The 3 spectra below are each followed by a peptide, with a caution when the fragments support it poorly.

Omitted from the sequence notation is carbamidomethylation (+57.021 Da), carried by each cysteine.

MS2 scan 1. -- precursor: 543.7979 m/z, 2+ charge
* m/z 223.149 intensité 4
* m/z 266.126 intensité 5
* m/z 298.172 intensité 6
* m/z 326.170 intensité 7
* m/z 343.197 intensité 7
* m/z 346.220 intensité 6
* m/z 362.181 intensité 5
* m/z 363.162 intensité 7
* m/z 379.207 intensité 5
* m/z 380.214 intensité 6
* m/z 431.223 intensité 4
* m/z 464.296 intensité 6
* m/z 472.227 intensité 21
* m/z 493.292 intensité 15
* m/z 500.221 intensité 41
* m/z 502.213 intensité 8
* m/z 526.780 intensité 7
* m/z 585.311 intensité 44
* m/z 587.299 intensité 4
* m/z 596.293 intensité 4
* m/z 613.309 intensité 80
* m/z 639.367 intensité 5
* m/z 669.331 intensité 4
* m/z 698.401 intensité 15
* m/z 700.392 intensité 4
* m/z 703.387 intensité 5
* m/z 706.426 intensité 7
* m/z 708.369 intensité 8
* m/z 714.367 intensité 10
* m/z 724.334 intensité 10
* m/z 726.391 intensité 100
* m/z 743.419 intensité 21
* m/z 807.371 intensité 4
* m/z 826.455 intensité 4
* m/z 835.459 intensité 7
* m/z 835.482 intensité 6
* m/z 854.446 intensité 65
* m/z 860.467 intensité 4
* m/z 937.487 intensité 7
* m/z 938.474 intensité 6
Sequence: none found
Measured neutral mass: 1085.581 Da

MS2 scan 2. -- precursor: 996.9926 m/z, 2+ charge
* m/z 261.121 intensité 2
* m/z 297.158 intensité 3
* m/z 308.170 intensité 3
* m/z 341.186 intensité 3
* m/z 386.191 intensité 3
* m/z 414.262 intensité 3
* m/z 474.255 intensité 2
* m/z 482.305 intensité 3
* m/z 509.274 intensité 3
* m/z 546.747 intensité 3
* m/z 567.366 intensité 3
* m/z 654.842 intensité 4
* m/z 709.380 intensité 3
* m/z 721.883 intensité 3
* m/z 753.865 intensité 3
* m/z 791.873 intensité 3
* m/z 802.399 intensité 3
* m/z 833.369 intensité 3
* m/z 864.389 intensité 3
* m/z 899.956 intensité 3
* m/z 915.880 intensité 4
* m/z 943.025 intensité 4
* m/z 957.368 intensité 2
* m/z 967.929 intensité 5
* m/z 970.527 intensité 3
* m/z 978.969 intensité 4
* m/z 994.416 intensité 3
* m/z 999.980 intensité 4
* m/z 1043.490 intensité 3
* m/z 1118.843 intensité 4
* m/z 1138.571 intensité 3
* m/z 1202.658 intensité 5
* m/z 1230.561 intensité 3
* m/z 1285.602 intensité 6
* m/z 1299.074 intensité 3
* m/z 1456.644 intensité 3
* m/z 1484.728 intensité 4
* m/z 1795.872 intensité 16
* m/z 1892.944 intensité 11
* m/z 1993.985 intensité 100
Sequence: not identified
Measured neutral mass: 1991.971 Da

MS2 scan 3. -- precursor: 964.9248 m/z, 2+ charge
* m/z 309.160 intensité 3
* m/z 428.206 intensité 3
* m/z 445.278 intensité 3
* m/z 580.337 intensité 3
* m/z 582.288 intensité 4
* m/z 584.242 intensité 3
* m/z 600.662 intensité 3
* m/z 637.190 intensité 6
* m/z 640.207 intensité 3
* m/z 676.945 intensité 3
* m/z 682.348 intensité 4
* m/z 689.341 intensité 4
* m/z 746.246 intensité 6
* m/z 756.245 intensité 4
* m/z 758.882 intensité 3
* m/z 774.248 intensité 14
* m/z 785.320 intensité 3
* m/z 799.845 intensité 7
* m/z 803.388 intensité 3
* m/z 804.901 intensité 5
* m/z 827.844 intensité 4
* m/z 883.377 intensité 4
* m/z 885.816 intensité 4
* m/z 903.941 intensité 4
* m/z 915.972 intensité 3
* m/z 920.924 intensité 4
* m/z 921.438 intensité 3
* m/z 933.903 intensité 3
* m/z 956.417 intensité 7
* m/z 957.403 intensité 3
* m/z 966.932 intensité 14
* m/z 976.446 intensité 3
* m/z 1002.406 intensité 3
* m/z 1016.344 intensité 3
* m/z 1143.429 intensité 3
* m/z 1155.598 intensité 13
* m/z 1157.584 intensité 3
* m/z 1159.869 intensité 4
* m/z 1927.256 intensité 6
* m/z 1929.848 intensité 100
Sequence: unknown
Measured neutral mass: 1927.835 Da

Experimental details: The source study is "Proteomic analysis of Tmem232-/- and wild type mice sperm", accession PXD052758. Material from Mus musculus was analysed. The protease used was trypsin. What were the spectra measured on? timsTOF Pro. Peaks come from MaxQuant's processed lists, in which most multiply charged fragments are given as 1+.